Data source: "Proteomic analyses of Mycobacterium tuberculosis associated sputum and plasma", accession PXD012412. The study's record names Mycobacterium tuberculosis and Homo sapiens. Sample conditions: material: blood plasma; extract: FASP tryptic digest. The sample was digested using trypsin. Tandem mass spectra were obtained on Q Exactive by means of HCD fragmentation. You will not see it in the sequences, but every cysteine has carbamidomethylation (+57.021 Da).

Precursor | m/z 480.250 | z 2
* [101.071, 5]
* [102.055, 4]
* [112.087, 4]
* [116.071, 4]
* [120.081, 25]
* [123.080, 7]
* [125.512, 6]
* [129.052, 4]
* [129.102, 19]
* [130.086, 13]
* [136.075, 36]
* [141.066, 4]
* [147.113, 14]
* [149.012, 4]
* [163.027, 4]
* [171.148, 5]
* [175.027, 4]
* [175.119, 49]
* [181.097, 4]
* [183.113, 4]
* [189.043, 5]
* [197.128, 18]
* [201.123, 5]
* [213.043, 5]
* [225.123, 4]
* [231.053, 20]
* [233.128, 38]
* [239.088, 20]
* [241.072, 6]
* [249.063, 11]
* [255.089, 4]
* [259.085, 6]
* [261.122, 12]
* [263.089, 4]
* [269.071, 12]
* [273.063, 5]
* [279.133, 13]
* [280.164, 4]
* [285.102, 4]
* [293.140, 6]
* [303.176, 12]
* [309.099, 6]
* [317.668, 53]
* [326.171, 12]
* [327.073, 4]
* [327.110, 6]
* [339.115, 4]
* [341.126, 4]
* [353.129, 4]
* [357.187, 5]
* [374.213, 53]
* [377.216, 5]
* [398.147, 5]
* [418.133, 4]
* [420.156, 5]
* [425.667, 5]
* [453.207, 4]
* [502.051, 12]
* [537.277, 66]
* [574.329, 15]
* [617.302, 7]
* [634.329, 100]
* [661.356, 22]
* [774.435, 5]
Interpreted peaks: 175.12 is y1, 303.18 is y2, 374.21 is y3, 537.28 is y4, 634.33 is y5, 317.67 is y5++, 225.12 is b2, 326.17 is b3, 357.19 is y3-NH3, 617.30 is y5-NH3, 197.13 is a2, 233.13 is internal PY-CO, 261.12 is internal PY, 101.07 is imm Q, 112.09 is imm R-NH3, 136.08 is imm Y
Likeliest peptide: (-17.03)-QLTPYAQR
Reliability: firm
Monoisotopic mass: 958.4872 Da; Matched intensity: 57%; Backbone bonds with an ion: 6 of 7; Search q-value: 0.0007; Order taken from the database: Q1-L2